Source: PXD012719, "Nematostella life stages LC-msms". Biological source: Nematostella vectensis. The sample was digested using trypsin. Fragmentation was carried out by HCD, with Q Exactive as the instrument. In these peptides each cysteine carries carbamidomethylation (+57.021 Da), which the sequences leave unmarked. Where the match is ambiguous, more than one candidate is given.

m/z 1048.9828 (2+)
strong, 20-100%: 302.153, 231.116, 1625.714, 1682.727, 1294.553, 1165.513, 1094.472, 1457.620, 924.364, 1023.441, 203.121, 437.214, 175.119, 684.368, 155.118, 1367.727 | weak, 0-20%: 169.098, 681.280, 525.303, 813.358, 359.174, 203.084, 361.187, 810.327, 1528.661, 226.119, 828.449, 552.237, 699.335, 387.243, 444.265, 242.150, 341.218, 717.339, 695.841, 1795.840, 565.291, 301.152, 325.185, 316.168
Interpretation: VMALGPAYEAAVNEEDFDR
Chance of being right: 99%
PTMs: none
Molecular formula: C91H137N23O32S
Calculated monoisotopic mass: 2095.9521 Da
Share of listed intensity explained: 80%
Backbone bonds with an ion: 16 of 18
From protein: Transportin-3 (NEMVEDRAFT_v1g174976, A7SW84)
Measured neutral mass: 2095.951 Da
Fragment matches: internal-PA at 169.098, y1 at 175.119, internal-MA at 203.084, a2 at 203.121, internal-GPA at 226.119, b2 at 231.116, internal-ALG at 242.150, b3 at 302.153, internal-MAL at 316.168, y3 at 437.214, y4 at 552.237, y5 at 681.280, y6 at 810.327, y14++ at 813.358, y7 at 924.364, y8 at 1023.441, y9 at 1094.472, y10 at 1165.513, y11 at 1294.553, y12 at 1457.620, y13 at 1528.661, y14 at 1625.714, y15 at 1682.727